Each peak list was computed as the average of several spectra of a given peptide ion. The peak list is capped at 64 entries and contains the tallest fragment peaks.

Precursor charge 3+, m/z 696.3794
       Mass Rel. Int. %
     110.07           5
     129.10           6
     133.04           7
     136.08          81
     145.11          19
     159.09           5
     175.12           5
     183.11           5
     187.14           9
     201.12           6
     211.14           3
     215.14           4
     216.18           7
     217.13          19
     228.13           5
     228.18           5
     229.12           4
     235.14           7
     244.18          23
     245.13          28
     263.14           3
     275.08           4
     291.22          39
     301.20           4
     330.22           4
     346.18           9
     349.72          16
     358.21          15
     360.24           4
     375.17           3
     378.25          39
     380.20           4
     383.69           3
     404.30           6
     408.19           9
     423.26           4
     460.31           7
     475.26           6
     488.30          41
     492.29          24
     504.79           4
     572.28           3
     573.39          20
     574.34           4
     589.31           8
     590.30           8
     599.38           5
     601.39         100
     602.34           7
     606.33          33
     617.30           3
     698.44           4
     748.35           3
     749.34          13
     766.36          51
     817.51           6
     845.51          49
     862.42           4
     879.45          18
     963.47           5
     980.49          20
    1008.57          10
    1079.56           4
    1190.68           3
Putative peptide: [iTRAQ4plex]-VPFLPFYVTLC[Carbamidomethyl]NNSK[iTRAQ4plex] - 0.99
PTMs: an iTRAQ 4-plex tag on the N-terminus, carbamidomethylation on C11 and an iTRAQ 4-plex tag on K15 | Monoisotopic mass: 2086.1165 Da | Explained intensity: 88% | Source protein: Plasmepsin II (PMII, Q8I6V3) | Position in protein: 363-377 | Organism: Plasmodium falciparum | Order taken from the database: P2-F3
Interpreted peaks: y1 (291.22), y2 (378.25), y3 (492.29), y4 (606.33), y5 (766.36), y5++ (383.69), y6 (879.45), y7 (980.49), y8 (1079.56), b1 (244.18), b3 (488.30), b4 (601.39), b5 (698.44), b6 (845.51), b7 (1008.57), y2-H2O (360.24), y3-NH3 (475.26), y4-NH3 (589.31), y5-H2O (748.35), y5-NH3 (749.34), y5-NH3++ (375.17), y6-NH3 (862.42), y7-NH3 (963.47), b9-H2O (1190.68), a1 (216.18), a3 (460.31), a4 (573.39), a6 (817.51), internal-VT-H2O (183.11), internal-TL-CO (187.14), internal-VT (201.12), internal-LP (211.14), internal-TL (215.14), internal-PF-CO (217.13), internal-YV-CO (235.14), internal-PF (245.13), internal-YV (263.14), internal-C[Carbamidomethyl]N (275.08), internal-PFL (358.21), internal-PFY (408.19), internal-PFLPF (602.34), Imm-C(cam) (133.04), Imm-Y (136.08), tag ion (145.11)

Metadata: The sample is from Plasmodium falciparum. Peptide fragmentation: HCD.